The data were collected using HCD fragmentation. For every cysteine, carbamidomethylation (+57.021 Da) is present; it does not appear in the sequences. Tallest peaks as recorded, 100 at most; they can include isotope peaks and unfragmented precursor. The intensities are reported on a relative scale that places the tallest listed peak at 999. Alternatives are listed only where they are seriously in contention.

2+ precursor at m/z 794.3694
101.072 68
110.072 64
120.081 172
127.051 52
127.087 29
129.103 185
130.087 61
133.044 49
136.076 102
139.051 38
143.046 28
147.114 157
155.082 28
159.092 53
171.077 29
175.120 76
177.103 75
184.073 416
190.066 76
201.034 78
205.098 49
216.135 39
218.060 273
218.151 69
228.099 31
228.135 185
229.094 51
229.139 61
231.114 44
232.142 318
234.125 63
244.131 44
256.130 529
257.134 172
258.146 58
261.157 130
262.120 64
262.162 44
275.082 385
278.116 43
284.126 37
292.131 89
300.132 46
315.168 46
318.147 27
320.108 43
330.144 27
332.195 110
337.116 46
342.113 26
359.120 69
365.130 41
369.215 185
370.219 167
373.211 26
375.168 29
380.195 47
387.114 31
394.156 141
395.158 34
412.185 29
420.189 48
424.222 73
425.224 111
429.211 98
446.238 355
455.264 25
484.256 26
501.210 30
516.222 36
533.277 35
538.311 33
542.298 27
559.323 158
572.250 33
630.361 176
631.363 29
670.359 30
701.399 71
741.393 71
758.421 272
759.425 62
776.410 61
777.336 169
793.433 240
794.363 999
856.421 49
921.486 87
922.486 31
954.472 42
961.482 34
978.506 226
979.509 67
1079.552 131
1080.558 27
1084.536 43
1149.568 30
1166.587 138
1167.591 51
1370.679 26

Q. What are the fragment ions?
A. b3+ = 275.082 | y4+ = 446.238 | b2+ = 218.060 | y8+ = 758.421 | y10+ = 978.506 | internal IN = 228.135 | y1-H2O+ = 129.103 | y6+ = 630.361 | imm F = 120.081 | y5+ = 559.323 | y1+ = 147.114 | y12+ = 1166.587 | y11+ = 1079.552 | y3+ = 332.195 | imm Y = 136.076 | y4-NH3+ = 429.211 | internal GFS = 292.131 | y9+ = 921.486 | a2+ = 190.066 | internal GF-CO = 177.103 | y8-NH3+ = 741.393 | y7+ = 701.399 | y2+ = 218.151 | y10+ M+1 = 979.509 | y8+ M+1 = 759.425 | internal IN M+1 = 229.139 | y1-NH3+ = 130.087 | y12+ M+1 = 1167.591 | internal NN = 229.094 | internal GF = 205.098 | imm C(cam) = 133.044 | y3-NH3+ = 315.168 | internal NNA = 300.132 | internal GYG = 278.116 | internal CGF = 365.130 | y10-NH3+ = 961.482 | y9+ M+1 = 922.486 | y12-NH3+ = 1149.568 | y6+ M+1 = 631.363 | y11+ M+1 = 1080.558 | y5-NH3+ = 542.298 | y14+ = 1370.679

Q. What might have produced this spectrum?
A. GCGFSTGYGAAINNAK (confident, 99%)

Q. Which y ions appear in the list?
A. y1, y2, y3, y4, y5, y6, y7, y8, y9, y10, y11, y12 and y14.

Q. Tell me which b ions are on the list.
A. b2 and b3.